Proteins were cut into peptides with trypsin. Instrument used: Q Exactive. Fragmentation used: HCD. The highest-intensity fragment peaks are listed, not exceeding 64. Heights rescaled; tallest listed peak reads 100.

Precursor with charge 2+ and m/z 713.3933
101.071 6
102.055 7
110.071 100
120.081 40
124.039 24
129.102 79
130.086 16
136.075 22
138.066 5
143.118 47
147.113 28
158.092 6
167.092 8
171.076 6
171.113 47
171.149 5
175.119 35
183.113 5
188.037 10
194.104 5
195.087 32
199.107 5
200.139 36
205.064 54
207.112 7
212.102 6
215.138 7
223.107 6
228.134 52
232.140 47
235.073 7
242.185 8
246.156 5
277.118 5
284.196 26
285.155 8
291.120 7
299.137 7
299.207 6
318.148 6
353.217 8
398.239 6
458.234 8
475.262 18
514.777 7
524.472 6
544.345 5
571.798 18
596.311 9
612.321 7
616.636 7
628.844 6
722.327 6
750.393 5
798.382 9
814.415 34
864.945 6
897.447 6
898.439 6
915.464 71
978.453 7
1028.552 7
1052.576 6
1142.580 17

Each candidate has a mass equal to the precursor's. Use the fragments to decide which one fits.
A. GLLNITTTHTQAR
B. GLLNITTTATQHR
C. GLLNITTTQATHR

A - GLLNITTTHTQAR.

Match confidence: almost certain, 99%
Fragment ions:
101.071	imm Q
110.071	imm H
143.118	a2
158.092	y1-NH3
171.113	b2
175.119	y1
200.139	internal LN-CO
215.138	internal IT
228.134	internal LN
246.156	y2
284.196	b3
398.239	b4
458.234	y8++
475.262	y4
514.777	y9++
571.798	y10++
612.321	y5
814.415	y7
897.447	y8-H2O
898.439	y8-NH3
915.464	y8
1028.552	y9
1052.576	b10
1142.580	y10